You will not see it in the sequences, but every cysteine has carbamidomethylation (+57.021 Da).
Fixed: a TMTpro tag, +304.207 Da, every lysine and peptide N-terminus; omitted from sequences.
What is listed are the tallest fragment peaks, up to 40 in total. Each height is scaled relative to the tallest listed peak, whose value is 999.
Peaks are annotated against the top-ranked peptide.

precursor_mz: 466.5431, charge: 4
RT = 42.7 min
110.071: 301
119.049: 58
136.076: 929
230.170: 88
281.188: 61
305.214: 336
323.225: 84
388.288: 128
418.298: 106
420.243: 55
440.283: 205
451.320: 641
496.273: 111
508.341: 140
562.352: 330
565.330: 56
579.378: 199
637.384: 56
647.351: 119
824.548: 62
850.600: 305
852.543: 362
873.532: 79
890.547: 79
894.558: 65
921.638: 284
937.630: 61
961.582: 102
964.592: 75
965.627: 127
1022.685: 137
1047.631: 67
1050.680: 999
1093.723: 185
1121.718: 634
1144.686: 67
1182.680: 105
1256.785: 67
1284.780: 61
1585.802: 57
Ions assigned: 451.320 is y1, 579.378 is y2, 418.298 is b1, 850.600 is b2, 921.638 is b3, 1050.680 is b4, 1121.718 is b5, 1284.780 is b6, 562.352 is y2-NH3, 1022.685 is a4, 1093.723 is a5, 1256.785 is a6, 136.076 is imm(Y), 305.214 is tag ion
Sequence: LKAEAYQK
Est. probability: 99%
Mods: only the fixed ones; Matched intensity: 65%; Backbone bonds with an ion: 7 of 7; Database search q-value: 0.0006; Neutral mass: 1862.143 Da; Residues the ladder does not order: none

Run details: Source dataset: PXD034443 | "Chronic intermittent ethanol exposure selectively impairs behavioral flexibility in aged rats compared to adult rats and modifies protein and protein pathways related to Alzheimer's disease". Species: Rattus norvegicus. The sample: material: hippocampus; time: aged (70 weeks old at start); tmt mix: ethanol gavage and water gavage rats; fraction: 16. Proteolysis: trypsin. Note that the instrument was Q Exactive HF.